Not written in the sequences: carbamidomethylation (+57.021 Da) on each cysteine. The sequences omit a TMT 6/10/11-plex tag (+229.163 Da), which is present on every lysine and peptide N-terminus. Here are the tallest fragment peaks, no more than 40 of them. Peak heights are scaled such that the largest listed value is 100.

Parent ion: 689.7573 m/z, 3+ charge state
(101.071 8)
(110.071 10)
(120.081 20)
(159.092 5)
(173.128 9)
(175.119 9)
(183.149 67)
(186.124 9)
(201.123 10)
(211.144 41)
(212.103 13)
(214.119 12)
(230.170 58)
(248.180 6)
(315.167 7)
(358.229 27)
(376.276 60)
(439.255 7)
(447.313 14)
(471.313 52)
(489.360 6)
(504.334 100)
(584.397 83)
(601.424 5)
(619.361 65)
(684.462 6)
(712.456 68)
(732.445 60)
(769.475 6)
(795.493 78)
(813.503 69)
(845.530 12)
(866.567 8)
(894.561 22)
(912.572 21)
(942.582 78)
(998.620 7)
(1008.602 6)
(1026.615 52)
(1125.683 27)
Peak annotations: 376.276 -> y1, 447.313 -> y2, 504.334 -> y3, 619.361 -> y4, 732.445 -> y5, 845.530 -> y6, 942.582 -> y7, 358.229 -> b1, 471.313 -> b2, 584.397 -> b3, 712.456 -> b4, 813.503 -> b5, 912.572 -> b6, 1026.615 -> b7, 1125.683 -> b8, 795.493 -> b5-H2O, 894.561 -> b6-H2O, 1008.602 -> b7-H2O, 684.462 -> a4, 998.620 -> a7, 173.128 -> internal TV-CO, 183.149 -> internal PI-CO, 186.124 -> internal VN-CO, 201.123 -> internal TV, 211.144 -> internal PI, 214.119 -> internal VN, 315.167 -> internal TVN, 439.255 -> internal PIID, 101.071 -> immonium Q, 230.170 -> cleaved tag
First choice: QLLQTVNVPIIDGAK, 99%
Calculated mass: 2066.2505 Da
Precursor mass error: -0.2 ppm
Bond coverage: 14 of 14
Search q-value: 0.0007
Protein match: A-kinase anchor protein 12 (AKAP12, Q02952)
Protein positions: 1373-1387
Measured neutral mass: 2066.250 Da
Residues the ladder does not order: none

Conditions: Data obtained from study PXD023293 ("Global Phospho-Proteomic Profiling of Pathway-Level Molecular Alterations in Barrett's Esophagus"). Taxonomy: Homo sapiens. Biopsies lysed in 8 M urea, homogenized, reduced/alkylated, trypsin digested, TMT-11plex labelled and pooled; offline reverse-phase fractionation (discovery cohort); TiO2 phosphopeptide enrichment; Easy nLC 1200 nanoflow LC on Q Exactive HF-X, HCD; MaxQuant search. Conditions of this sample: material: esophageal biopsy; multiplexed: Barrett's esophagus, paired adjacent normal and non-Barrett's control biopsies. Proteolytic enzyme: trypsin. Analysis was carried out on Q Exactive HF-X. Fragments with a clear isotope pattern were recalculated as singly charged ions.